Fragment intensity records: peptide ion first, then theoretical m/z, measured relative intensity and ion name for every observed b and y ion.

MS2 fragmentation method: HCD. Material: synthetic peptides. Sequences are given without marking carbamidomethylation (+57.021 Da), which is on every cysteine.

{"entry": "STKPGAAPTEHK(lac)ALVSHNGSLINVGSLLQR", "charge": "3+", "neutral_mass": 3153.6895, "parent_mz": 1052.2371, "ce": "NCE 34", "mzs": [175.119, 673.399, 886.510, 1077.532, 1112.679, 1256.732, 1271.690, 1370.775, 1419.765, 1507.834, 1594.866, 1693.934], "intensities": [100, 73, 68, 31, 29, 90, 75, 82, 95, 45, 80, 34], "label": ["y1", "y6", "y8", "b11", "y10", "y12", "y23++", "y13", "y27++", "y14", "y15", "y16"]}

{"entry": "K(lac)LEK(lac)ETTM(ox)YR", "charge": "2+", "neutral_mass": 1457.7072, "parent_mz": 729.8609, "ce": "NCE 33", "mzs": [175.119, 314.207, 338.182, 443.250, 485.218, 508.740, 573.261, 586.265, 643.366, 687.313, 772.409, 816.356, 1016.472, 1145.514, 1258.598], "intensities": [29, 50, 14, 51, 7, 4, 3, 15, 9, 34, 3, 67, 49, 100, 28], "label": ["y1", "b2", "y2", "b3", "y3", "y7++", "y8++", "y4", "b4", "y5", "b5", "y6", "y7", "y8", "y9"]}

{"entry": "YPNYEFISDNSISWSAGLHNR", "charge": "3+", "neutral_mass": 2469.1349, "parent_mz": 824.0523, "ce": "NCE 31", "mzs": [175.119, 213.614, 289.162, 298.667, 334.185, 375.166, 377.701, 426.221, 470.741, 514.257, 538.230, 596.326, 667.363, 671.337, 754.395, 772.366, 814.341, 828.908, 902.442, 927.425, 940.475, 966.964, 1014.457, 1027.507, 1048.495, 1105.517, 1129.484, 1140.591, 1154.043, 1227.623, 1243.527, 1330.559, 1341.666, 1456.693], "intensities": [42, 3, 18, 6, 14, 16, 7, 25, 11, 22, 1, 39, 52, 2, 87, 11, 20, 4, 2, 22, 49, 6, 5, 100, 3, 9, 5, 8, 8, 4, 17, 6, 1, 1], "label": ["y1", "y3++", "y2", "y5++", "y6++", "b3", "y7++", "y3", "y8++", "y9++", "b4", "y5", "y6", "y12++", "y7", "y14++", "b6", "y15++", "y16++", "b7", "y8", "y17++", "b8", "y9", "y18++", "y19++", "b9", "y10", "y20++", "y11", "b10", "b11", "y12", "y13"]}

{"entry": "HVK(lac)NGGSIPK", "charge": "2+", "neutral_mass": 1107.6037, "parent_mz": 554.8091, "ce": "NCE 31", "mzs": [147.113, 237.135, 244.166, 304.661, 333.172, 357.250, 376.688, 437.251, 444.282, 486.280, 501.303, 551.294, 558.325, 608.315, 665.337, 672.367, 752.369, 865.453, 872.484, 971.552], "intensities": [12, 20, 100, 1, 1, 2, 1, 5, 1, 1, 1, 5, 3, 1, 4, 3, 22, 20, 15, 9], "label": ["y1", "b2", "y2", "b5++", "b6++", "y3", "b7++", "b3", "y4", "y9++", "y5", "b4", "y6", "b5", "b6", "y7", "b7", "b8", "y8", "y9"]}

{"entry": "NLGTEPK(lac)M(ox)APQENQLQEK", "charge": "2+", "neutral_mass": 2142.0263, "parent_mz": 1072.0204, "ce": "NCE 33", "mzs": [147.113, 228.134, 386.203, 404.214, 814.901, 1113.553, 1184.591, 1331.626, 1628.795], "intensities": [19, 62, 25, 16, 34, 100, 51, 16, 26], "label": ["y1", "b2", "b4", "y3", "y13++", "y9", "y10", "y11", "y13"]}